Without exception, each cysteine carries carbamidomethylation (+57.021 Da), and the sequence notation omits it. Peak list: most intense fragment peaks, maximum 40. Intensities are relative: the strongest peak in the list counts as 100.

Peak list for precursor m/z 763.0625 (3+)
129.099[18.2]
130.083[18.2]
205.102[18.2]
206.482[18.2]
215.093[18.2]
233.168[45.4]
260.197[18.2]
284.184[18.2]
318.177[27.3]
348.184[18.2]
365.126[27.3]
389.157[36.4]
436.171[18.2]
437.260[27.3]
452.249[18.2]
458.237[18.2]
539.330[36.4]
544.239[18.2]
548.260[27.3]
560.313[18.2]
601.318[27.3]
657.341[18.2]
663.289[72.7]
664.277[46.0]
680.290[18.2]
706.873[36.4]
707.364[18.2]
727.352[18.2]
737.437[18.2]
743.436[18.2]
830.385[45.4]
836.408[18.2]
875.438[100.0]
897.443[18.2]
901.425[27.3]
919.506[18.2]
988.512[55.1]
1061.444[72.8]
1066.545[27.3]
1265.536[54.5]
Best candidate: VLDM[Oxidation]ISNAKDPVILVDACAAR
P(correct): 60%
Runners-up: nothing close
Observed mass: 2286.166 Da
Annotated peaks:
548.26,y5
663.29,y6
706.87,b13++
875.44,y8
988.51,b9

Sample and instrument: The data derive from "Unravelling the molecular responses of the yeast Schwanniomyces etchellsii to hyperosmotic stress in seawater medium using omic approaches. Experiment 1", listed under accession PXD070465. Experimental condition: organism: Schwanniomyces etchellsii; strain: CECT 11406; material: yeast cells. Protease for the digest: trypsin. The instrument in this experiment was TripleTOF 6600+.